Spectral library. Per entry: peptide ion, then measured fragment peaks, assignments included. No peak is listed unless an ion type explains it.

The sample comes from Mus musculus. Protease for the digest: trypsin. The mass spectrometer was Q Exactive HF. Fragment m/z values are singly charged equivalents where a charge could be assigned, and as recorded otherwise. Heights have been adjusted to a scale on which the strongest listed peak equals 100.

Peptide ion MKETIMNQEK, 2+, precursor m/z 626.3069
MZ:992.474 ab:100.00 ion:y8+
MZ:389.186 ab:37.74 ion:b3+
MZ:560.788 ab:17.16 ion:y9++
MZ:649.303 ab:16.13 ion:y5+
MZ:260.143 ab:12.59 ion:b2+
MZ:518.258 ab:12.07 ion:y4+
MZ:863.433 ab:10.57 ion:y7+
MZ:147.113 ab:6.38 ion:y1+
How sure: secure

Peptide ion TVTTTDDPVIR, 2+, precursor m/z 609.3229
MZ:173.129 ab:100.00 ion:a2+
MZ:1017.524 ab:91.21 ion:y9+
MZ:484.324 ab:68.75 ion:y4+
MZ:815.425 ab:44.73 ion:y7+
MZ:201.123 ab:42.21 ion:b2+
MZ:714.378 ab:17.40 ion:y6+
MZ:175.119 ab:16.98 ion:y1+
MZ:599.352 ab:16.98 ion:y5+
MZ:203.103 ab:13.53 ion:int(TT)
MZ:916.473 ab:12.62 ion:y8+
MZ:185.165 ab:7.39 ion:int(VI-CO)
MZ:500.257 ab:4.51 ion:y9-H2O++
MZ:175.108 ab:4.11 ion:int(TT-CO)
MZ:213.160 ab:3.42 ion:int(VI)
How sure: secure

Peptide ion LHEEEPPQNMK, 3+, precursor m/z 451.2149
MZ:617.308 ab:100.00 ion:y5+
MZ:714.361 ab:52.93 ion:y6+
MZ:638.278 ab:48.80 ion:b5+
MZ:251.150 ab:39.60 ion:b2+
MZ:392.196 ab:26.17 ion:y3+
MZ:509.236 ab:16.06 ion:b4+
MZ:380.194 ab:14.12 ion:b3+
MZ:503.229 ab:10.47 ion:y4-NH3+
MZ:147.113 ab:10.08 ion:y1+
MZ:525.193 ab:6.13 ion:int(HEEE)
MZ:620.267 ab:5.29 ion:b5-H2O+
MZ:520.255 ab:5.15 ion:y4+
MZ:610.283 ab:4.33 ion:a5+
MZ:340.161 ab:3.97 ion:int(PQN)
MZ:310.638 ab:3.83 ion:b5-H2O++
MZ:309.158 ab:3.77 ion:y5++
MZ:267.109 ab:3.54 ion:int(HE)
MZ:375.170 ab:3.31 ion:y3-NH3+
MZ:226.119 ab:2.86 ion:int(PQ)
How sure: secure